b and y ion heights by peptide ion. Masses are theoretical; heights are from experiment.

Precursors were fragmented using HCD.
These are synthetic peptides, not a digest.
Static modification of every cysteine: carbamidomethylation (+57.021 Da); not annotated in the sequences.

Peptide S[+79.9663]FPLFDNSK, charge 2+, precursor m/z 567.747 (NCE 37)
147.113 280 y1
234.145 130 y2
348.188 260 y3
410.714 609 y7++
463.215 290 y4
610.283 999 y5
723.367 719 y6
820.420 749 y7

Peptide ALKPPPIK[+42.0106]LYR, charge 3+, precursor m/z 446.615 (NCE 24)
175.119 50 y1
185.128 80 b2
226.137 20 y3++
254.168 230 b5++
302.694 280 b6++
311.190 110 y4++
313.223 20 b3
338.182 190 y2
410.276 80 b4
416.258 70 y6++
444.289 70 b8++
451.266 519 y3
464.784 230 y7++
507.329 260 b5
513.311 999 y8++
577.358 519 y9++
621.372 799 y4
633.900 20 y10++
717.466 80 b7
831.509 130 y6
887.571 30 b8
928.561 80 y7
1025.614 30 y8

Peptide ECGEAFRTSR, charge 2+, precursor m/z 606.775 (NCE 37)
175.119 549 y1
262.151 180 y2
290.081 220 b2
333.688 30 y5++
347.102 230 b3
363.199 350 y3
369.206 619 y6++
433.728 40 y7++
462.238 200 y8++
476.145 40 b4
519.300 30 y4
542.254 999 y9++
547.182 20 b5
666.368 30 y5
737.405 50 y6
850.351 70 b7
866.448 10 y7
923.469 90 y8
951.399 30 b8
1038.431 140 b9

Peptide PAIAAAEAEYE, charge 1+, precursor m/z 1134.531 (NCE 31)
148.060 40 y1
169.097 699 b2
282.181 939 b3
311.124 140 y2
353.218 999 b4
424.255 979 b5
495.293 679 b6
624.335 759 b7
695.372 500 b8
782.320 20 y7
824.415 350 b9
987.478 60 b10

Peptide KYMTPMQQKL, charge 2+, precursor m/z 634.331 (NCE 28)
132.102 26 y1
260.197 302 y2
292.166 158 b2
388.255 92 y3
423.206 224 b3
524.254 395 b4
744.407 999 y6
752.347 171 b6
845.455 408 y7
880.406 302 b7
976.495 565 y8
1008.464 460 b8
1139.559 684 y9

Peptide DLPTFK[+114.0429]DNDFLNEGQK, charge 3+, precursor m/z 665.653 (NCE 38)
138.089 50 y2++
147.113 310 y1
229.118 230 b2
275.171 110 y2
326.171 20 b3
332.193 659 y3
461.235 430 y4
575.278 999 y5
654.299 50 b10++
688.362 779 y6
711.336 60 y11++
784.871 30 y12++
835.431 290 y7
883.921 30 y14++
950.458 150 y8
1064.501 100 y9
1179.528 200 y10
1421.666 40 y11

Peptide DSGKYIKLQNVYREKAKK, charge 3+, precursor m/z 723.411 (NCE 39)
147.113 999 y1
203.066 140 b2
275.208 350 y2
346.245 190 y3
388.183 210 b4
474.340 60 y4
551.246 629 b5
664.330 140 b6
688.904 240 y11++
752.952 290 y12++
809.494 160 y13++
891.025 170 y14++
905.509 80 b8
922.547 220 y7
1021.615 90 y8
1135.658 230 y9
1246.679 90 b11
1263.717 120 y10
1376.801 140 y11

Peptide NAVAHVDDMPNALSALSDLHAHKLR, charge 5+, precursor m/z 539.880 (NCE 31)
175.119 60 y1
186.087 60 b2
285.156 40 b3
288.203 30 y2
381.230 40 y6++
397.232 20 y10+++
411.691 30 b8++
416.298 40 y3
437.772 120 y7++
449.921 10 y12+++
477.211 40 b9++
495.286 60 y8++
525.737 120 b10++
538.802 320 y9++
553.357 70 y4
581.660 20 y16+++
582.759 150 b11++
592.320 10 b6
595.344 300 y10++
618.277 150 b12++
624.394 120 y5
630.862 220 y11++
674.378 999 y12++
707.347 10 b7
730.920 70 y13++
761.453 90 y6
766.439 30 y14++
822.374 100 b8
874.537 20 y7
953.415 330 b9
989.564 30 y8
1076.596 50 y9